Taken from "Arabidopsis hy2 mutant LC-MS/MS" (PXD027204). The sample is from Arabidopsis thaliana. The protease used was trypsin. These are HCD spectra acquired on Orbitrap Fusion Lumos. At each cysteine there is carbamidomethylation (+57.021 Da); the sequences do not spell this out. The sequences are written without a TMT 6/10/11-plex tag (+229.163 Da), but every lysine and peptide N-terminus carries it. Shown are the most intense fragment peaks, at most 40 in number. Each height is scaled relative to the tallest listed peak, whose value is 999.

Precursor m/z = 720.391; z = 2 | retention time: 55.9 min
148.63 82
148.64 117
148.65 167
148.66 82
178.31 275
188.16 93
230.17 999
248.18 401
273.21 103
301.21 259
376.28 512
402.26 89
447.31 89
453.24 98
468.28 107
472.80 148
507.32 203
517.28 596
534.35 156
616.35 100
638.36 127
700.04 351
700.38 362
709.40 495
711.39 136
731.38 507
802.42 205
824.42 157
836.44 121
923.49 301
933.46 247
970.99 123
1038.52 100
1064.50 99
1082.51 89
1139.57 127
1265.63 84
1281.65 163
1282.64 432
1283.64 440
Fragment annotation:
230.17  cleaved tag
273.21  a1
301.21  b1
376.28  y1
402.26  b2
507.32  y2
517.28  b3
616.35  b4
638.36  y3
709.40  y4
711.39  precursor-H2O++
731.38  b5
802.42  b6
824.42  y5
923.49  y6
933.46  b7
1038.52  y7
1064.50  b8
1139.57  y8
First choice: ATDVDAMMK
Confidence: almost certain
PTMs: only the fixed ones
Formula: C55[13C]8H108N12[15N]2O19S2
Cleavages seen: 8 of 8
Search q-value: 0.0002